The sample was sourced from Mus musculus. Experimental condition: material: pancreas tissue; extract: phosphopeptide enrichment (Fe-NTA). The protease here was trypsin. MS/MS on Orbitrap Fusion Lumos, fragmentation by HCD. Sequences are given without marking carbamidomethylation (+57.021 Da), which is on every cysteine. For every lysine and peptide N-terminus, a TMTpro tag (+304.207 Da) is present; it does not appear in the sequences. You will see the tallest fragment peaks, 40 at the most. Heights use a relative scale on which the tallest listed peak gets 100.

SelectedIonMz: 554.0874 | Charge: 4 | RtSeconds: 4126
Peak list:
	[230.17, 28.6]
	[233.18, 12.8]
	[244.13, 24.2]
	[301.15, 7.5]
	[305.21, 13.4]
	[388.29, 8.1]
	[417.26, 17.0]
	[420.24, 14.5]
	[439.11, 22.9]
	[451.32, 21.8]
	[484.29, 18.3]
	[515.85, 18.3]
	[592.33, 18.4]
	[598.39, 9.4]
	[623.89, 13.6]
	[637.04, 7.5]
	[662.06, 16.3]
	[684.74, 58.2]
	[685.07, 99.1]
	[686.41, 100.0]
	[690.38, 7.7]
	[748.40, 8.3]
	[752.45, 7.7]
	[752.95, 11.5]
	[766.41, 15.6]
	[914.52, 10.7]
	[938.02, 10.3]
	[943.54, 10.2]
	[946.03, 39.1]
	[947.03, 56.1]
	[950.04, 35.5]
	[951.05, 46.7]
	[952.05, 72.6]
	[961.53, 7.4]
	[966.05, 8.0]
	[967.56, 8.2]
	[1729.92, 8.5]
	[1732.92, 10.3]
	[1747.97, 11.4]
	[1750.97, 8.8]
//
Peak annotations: 451.32: y1, 598.39: y2, 515.85: y3++, 623.89: y5++, 420.24: b1, 484.29: b3++, 592.33: b5++, 305.21: intact tag
Likeliest peptide: DKDTDKFK, probability 90%
PTMs: only the fixed ones | Formula: C75[13C]28H169N15[15N]8O28 | Monoisotopic mass: 2212.3210 Da | Share of listed intensity explained: 14% | Observed mass: 2212.320 Da